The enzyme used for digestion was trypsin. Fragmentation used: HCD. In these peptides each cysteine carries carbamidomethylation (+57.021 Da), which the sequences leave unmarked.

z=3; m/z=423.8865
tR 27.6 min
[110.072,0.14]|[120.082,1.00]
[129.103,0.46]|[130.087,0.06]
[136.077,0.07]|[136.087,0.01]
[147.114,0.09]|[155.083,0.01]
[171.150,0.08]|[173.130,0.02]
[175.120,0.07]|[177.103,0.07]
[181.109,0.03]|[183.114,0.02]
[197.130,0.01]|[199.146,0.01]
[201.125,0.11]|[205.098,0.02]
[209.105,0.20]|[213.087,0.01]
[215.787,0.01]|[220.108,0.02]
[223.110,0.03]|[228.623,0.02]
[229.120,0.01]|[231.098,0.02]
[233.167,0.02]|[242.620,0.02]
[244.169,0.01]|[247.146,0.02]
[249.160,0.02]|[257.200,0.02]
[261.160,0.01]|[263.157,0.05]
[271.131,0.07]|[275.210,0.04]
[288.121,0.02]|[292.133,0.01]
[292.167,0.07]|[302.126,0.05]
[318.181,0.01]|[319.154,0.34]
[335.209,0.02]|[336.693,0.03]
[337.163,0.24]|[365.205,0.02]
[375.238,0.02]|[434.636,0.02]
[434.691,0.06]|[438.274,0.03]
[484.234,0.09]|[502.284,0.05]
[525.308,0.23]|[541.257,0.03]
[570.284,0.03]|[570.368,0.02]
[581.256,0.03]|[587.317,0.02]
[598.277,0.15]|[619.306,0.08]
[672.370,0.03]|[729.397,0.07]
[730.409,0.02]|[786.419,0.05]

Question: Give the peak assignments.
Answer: immonium H (110.072) | immonium F (120.082) | y1-H2O (129.103) | y1-NH3 (130.087) | immonium Y (136.077) | y1 (147.114) | internal FG-CO (177.103) | a2 (181.109) | internal FG (205.098) | b2 (209.105) | b4++ (242.620) | y2-H2O (257.200) | y4++ (263.157) | b5++ (271.131) | y2 (275.210) | internal GFS (292.133) | internal YK (292.167) | b3-H2O (319.154) | y5++ (336.693) | b3 (337.163) | y6++ (365.205) | y3 (438.274) | b4 (484.234) | y4 (525.308) | b5 (541.257) | a6 (570.284) | b6-NH3 (581.256) | b6 (598.277) | y5 (672.370) | y6 (729.397) | y7 (786.419)

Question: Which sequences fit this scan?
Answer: HAQFGGFSYKK (confidence 99%)

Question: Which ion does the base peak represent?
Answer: Peak at m/z 120.082, assigned immonium F: the immonium ion of phenylalanine.